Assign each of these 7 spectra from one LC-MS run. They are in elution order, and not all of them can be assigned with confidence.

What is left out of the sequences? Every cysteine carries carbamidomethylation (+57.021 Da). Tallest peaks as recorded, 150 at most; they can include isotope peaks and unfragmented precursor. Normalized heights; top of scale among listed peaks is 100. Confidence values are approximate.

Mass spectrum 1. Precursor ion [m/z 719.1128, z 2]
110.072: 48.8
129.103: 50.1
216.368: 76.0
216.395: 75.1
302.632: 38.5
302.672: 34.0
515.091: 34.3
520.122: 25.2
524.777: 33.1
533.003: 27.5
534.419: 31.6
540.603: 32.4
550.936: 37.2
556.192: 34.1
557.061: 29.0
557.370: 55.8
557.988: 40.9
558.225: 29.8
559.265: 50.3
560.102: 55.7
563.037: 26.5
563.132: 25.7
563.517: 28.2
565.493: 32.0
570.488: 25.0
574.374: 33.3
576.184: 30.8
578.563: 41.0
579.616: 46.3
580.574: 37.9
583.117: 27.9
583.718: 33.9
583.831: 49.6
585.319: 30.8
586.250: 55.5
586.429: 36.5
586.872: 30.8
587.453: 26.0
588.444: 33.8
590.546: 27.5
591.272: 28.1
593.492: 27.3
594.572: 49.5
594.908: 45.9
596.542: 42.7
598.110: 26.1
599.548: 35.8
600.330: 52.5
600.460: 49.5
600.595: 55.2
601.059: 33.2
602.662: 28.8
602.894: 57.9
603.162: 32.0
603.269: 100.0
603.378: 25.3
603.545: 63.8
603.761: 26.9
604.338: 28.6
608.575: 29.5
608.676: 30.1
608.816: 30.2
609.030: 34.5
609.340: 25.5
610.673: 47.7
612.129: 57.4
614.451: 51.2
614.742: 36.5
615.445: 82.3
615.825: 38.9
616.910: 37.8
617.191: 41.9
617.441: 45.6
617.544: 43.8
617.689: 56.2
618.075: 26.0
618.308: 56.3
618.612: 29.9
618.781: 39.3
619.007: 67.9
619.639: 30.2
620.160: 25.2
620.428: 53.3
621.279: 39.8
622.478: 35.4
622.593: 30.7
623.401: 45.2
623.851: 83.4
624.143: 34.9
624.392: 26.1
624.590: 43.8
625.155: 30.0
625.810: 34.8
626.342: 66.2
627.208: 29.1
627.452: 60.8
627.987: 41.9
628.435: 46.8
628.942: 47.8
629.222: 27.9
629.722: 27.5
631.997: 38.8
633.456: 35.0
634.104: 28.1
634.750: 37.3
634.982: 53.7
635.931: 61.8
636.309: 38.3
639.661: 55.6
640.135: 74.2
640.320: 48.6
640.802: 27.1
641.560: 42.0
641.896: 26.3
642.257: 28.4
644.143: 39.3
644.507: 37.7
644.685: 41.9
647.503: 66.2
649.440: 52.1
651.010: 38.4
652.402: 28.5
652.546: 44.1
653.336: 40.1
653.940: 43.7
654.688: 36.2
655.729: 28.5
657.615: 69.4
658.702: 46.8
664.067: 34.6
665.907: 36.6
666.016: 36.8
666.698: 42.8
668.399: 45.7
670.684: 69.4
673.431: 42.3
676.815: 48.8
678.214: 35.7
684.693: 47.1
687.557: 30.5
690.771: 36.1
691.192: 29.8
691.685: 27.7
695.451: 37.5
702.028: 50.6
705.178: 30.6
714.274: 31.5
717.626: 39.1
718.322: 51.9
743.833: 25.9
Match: unidentified

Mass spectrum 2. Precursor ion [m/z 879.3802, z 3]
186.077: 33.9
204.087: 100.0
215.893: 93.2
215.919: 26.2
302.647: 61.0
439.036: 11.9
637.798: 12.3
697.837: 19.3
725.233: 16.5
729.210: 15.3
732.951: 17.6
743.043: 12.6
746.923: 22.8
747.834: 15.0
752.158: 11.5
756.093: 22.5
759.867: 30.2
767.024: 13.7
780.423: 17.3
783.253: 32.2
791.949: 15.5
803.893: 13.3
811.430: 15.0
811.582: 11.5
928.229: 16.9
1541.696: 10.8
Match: unidentified

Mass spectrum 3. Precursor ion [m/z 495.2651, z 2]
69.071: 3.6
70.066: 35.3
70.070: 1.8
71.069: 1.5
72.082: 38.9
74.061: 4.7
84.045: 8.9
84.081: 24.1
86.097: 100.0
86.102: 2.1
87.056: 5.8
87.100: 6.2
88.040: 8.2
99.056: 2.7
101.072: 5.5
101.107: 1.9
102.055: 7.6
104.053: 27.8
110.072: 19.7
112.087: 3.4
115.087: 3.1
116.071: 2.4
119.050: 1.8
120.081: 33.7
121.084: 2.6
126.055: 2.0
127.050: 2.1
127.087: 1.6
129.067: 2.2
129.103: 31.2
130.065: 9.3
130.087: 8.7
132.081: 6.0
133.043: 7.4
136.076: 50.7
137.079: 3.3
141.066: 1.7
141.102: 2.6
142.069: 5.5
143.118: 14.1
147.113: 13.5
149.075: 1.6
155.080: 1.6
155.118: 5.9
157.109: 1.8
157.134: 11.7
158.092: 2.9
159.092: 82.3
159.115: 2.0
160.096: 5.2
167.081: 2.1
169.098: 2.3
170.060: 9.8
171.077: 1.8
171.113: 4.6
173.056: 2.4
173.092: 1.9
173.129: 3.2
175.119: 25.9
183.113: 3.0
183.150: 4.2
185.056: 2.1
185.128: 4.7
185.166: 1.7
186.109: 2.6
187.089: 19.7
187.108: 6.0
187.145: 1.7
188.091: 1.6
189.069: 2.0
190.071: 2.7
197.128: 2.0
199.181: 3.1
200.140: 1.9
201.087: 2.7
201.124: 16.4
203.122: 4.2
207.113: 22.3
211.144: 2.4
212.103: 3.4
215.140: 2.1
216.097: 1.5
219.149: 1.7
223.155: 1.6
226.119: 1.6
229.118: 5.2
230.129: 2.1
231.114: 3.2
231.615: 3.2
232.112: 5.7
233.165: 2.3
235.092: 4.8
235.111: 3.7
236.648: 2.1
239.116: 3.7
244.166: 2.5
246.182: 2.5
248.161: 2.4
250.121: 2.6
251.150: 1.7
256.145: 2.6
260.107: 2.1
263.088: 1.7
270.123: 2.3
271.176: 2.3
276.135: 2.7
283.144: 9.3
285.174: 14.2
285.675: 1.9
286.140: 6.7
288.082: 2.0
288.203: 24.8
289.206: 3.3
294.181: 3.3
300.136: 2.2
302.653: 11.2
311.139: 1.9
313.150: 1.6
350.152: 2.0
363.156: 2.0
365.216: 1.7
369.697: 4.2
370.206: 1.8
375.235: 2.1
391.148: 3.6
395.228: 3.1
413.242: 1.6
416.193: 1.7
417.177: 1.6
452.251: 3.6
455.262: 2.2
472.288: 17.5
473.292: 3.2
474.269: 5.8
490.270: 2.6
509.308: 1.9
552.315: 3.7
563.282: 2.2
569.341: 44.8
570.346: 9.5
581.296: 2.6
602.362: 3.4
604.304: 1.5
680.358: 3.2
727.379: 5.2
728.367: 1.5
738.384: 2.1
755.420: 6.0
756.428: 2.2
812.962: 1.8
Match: no reliable match

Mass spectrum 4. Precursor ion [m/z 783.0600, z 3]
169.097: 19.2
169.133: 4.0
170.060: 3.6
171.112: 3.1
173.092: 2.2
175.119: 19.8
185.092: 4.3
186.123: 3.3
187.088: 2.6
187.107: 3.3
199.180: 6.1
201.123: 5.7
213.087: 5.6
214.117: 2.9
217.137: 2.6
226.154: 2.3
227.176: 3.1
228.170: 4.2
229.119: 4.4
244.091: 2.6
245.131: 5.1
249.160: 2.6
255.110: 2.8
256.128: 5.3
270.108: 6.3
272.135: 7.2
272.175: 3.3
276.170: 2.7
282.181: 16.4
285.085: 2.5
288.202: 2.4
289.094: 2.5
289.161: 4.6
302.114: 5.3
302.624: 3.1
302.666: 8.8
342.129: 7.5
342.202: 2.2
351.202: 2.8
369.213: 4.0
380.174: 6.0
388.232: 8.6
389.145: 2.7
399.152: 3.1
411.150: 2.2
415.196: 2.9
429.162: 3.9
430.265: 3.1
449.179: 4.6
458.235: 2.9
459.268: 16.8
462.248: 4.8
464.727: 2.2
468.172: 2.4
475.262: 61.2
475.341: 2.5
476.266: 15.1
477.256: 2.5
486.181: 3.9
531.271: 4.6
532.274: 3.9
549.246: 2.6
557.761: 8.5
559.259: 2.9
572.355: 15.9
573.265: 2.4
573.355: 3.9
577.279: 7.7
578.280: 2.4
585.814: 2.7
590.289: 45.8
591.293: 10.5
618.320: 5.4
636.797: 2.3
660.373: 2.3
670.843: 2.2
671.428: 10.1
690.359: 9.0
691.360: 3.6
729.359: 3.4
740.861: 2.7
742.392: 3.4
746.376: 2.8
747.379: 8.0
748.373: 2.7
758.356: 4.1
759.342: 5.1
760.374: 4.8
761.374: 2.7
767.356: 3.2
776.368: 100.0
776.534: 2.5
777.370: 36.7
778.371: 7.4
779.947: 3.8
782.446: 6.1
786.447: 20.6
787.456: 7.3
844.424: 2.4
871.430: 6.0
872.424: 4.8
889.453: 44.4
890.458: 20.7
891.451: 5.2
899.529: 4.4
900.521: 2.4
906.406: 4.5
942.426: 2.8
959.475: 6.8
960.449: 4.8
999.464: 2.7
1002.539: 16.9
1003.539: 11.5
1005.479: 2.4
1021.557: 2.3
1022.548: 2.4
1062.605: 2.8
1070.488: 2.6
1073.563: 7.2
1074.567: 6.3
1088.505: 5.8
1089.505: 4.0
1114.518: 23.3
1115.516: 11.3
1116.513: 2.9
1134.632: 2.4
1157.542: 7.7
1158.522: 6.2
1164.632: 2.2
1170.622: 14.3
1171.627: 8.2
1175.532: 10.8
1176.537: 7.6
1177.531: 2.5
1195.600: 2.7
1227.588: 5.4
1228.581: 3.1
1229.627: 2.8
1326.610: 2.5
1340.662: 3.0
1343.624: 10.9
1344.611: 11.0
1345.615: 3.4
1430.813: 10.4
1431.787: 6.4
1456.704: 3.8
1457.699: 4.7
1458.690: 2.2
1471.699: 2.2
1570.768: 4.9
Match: unknown

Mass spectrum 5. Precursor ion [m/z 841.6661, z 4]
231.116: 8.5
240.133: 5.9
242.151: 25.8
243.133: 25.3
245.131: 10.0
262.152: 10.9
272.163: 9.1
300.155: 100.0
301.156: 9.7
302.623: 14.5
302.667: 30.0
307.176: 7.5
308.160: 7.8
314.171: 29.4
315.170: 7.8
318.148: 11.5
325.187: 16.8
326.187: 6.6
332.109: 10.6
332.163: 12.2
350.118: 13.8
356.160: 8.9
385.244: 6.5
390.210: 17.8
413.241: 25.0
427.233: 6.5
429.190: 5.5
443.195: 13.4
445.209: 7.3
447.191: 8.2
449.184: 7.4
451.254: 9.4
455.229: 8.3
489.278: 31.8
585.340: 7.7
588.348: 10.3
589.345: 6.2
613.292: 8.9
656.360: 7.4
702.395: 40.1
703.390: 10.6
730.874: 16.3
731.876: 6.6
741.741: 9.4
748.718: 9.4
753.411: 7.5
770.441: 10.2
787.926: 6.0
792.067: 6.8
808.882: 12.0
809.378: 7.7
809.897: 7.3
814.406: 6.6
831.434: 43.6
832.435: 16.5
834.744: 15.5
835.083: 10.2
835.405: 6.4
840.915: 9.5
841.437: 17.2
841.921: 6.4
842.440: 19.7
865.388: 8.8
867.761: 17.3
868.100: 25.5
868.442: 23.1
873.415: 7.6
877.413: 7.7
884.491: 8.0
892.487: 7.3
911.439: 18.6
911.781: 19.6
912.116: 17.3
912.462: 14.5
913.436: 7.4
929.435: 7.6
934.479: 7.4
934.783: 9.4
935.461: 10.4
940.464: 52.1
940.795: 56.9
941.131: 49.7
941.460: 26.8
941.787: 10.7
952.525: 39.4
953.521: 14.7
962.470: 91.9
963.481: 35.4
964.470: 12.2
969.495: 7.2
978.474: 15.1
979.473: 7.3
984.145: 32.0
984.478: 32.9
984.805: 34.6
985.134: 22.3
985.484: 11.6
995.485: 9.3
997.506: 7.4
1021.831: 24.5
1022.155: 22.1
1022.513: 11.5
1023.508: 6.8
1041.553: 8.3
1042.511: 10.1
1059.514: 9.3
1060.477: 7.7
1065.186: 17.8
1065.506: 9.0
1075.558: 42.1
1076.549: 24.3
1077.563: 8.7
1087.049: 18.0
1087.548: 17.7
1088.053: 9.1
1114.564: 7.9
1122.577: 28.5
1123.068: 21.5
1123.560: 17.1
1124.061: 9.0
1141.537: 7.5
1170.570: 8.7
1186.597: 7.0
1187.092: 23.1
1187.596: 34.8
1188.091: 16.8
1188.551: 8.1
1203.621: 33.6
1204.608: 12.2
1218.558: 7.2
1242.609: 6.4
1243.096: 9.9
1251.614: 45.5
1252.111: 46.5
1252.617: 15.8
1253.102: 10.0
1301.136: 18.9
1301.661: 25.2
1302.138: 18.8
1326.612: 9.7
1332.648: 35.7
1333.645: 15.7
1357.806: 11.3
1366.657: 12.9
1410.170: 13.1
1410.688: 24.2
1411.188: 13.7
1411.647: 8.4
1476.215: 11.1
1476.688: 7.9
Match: no peptide assigned

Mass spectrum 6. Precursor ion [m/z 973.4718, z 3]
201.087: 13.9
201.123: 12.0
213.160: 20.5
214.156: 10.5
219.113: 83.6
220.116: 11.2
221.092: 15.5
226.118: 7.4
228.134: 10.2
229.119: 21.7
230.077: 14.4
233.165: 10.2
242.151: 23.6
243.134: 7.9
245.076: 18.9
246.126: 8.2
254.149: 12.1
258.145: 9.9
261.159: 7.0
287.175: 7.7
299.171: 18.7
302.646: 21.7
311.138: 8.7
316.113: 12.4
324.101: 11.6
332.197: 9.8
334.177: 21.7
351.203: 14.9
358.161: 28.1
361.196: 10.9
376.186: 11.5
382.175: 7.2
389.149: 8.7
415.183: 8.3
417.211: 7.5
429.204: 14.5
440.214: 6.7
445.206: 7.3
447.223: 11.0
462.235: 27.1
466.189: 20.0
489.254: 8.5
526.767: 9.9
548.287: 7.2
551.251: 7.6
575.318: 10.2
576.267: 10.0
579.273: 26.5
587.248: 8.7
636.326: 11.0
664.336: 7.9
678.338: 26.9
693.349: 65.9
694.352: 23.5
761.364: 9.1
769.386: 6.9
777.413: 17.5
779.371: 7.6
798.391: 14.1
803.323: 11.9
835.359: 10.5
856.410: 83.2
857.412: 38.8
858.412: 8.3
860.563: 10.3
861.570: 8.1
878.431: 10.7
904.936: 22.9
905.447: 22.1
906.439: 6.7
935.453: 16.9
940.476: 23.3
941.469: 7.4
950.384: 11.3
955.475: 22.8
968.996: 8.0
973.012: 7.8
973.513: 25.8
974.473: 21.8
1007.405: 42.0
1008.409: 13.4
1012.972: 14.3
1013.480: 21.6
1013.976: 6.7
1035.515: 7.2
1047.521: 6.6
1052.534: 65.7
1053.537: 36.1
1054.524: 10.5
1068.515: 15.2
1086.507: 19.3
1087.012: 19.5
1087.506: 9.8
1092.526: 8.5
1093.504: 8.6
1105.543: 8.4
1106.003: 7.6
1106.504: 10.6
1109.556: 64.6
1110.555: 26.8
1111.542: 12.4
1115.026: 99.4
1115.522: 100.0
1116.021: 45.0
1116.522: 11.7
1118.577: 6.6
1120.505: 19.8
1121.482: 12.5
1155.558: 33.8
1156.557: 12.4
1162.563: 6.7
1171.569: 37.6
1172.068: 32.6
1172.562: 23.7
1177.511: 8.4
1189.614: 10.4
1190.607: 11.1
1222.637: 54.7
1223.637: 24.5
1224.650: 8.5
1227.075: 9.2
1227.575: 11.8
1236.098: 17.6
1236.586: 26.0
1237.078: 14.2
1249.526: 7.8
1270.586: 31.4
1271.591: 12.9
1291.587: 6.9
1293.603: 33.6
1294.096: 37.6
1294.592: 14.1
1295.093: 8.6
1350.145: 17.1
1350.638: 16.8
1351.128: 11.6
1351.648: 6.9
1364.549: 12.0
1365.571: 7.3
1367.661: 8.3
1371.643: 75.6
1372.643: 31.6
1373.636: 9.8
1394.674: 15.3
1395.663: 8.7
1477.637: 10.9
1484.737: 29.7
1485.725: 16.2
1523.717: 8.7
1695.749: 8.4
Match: unassigned
Part of the spectrum fits: YGIQITDSQYVVLCMR [z=2] - b2 221.092, b3 334.177, b4 462.235, y3 466.189, b5 575.318, y4 579.273, y5 678.338, y6 777.413, b8 878.431, y7 940.476, y9 1155.558, y10 1270.586, y11 1371.643

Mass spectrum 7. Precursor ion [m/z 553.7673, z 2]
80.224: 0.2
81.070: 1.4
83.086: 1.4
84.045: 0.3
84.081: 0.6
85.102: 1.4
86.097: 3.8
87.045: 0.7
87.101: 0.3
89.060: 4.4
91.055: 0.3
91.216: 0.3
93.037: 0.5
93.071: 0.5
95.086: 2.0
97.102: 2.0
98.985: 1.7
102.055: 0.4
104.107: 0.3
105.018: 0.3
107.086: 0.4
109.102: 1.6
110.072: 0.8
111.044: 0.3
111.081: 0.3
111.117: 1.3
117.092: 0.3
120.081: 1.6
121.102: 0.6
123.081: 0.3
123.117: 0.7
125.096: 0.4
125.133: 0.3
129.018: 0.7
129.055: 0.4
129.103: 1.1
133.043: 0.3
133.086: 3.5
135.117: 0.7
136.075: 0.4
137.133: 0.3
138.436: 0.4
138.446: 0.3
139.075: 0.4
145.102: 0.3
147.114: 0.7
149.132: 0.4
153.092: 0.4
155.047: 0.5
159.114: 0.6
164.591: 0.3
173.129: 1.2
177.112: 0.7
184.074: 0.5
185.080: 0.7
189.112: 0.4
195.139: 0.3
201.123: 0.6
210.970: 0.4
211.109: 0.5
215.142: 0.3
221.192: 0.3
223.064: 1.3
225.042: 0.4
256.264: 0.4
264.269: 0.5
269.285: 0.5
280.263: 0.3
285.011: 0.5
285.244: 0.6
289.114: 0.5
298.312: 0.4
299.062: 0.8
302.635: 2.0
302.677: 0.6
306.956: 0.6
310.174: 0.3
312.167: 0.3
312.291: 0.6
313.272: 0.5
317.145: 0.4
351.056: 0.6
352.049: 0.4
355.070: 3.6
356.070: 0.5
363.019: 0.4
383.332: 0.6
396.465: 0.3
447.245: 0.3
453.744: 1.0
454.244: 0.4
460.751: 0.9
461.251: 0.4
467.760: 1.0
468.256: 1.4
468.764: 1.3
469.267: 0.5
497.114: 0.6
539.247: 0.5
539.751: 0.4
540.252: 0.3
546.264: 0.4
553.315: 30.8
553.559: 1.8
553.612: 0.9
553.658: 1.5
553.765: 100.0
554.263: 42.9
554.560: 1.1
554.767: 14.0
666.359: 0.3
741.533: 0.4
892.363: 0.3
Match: no confident match

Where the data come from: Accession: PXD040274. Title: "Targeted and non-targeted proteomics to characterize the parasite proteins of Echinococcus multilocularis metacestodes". Source species: Echinococcus multilocularis. Protein digestion was performed with trypsin. Acquired with HCD fragmentation.